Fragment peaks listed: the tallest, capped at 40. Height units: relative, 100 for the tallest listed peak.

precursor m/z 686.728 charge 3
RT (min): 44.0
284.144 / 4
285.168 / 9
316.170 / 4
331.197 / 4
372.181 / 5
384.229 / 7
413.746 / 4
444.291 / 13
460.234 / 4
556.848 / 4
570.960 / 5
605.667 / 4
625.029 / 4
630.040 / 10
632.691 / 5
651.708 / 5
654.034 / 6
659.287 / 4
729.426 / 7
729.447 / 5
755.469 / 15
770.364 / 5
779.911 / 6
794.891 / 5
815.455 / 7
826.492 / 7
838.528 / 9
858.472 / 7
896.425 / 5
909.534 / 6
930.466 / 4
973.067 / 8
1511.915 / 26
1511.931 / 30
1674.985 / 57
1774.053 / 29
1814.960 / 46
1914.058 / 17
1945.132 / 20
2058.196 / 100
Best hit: LGNVYTIGKGTKPWVSLPK
Confidence: 90%
Explained intensity: 55%
Bond coverage: 8 of 18
Observed mass: 2057.162 Da
Assigned peaks:
- y4, 444.291
- y6, 729.447
- y7, 826.492
- y7^2+, 413.746
- y14, 1511.915
- y15, 1674.985
- y16, 1774.053
- y17^3+, 630.040
- y18, 1945.132
- y18^2+, 973.067
- b4, 384.229
- parent, 2058.196

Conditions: The material is from Arabidopsis thaliana. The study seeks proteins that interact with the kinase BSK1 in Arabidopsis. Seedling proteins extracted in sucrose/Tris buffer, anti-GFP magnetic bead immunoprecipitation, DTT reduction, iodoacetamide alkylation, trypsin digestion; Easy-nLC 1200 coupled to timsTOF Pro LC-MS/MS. Sample conditions: material: seedlings; time: 10 days; extract: anti-GFP immunoprecipitation. Cleaved with trypsin. Fragment spectra were generated by CID and measured on timsTOF Pro.